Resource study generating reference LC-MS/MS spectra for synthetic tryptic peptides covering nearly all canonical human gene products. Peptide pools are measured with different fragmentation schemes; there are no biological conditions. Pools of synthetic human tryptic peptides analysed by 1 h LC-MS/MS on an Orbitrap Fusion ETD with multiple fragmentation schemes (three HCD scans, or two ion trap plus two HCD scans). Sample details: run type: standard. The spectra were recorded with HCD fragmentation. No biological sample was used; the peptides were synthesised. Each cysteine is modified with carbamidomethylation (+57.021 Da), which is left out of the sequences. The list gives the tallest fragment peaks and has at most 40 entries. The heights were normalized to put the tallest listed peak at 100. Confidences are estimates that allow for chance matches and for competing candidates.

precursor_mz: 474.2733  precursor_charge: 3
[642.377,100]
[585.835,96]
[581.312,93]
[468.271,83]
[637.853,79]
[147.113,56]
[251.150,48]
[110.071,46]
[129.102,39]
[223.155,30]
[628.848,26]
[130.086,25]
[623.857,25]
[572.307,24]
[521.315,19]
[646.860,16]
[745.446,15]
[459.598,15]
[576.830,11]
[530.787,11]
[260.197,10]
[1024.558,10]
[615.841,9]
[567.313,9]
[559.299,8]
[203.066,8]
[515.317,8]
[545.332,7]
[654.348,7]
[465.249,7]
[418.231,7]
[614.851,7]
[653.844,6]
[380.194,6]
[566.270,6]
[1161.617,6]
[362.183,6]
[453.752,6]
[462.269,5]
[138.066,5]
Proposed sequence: HLEWLRAPGTLK (0.99)
PTMs: none | Formula: C66H105N19O16 | Calculated mass: 1419.7987 Da | Bonds covered: 9 of 11 | Precursor neutral mass: 1419.798 Da | Stretches of unproven order: L5-R6, P8-G9
Peak identities: imm(H) = 110.071, y1-H2O = 129.102, y1-NH3 = 130.086, y1 = 147.113, a2 = 223.155, b2 = 251.150, y2 = 260.197, b3-H2O = 362.183, b3 = 380.194, b6++ = 418.231, b7++ = 453.752, precursor-H2O+++ = 468.271, y5 = 515.317, y9++ = 521.315, b9++ = 530.787, b4 = 566.270, b10-H2O++ = 572.307, y10-H2O++ = 576.830, b10++ = 581.312, y10++ = 585.835, b11-H2O++ = 628.848, b11++ = 637.853, y11++ = 642.377, b10 = 1161.617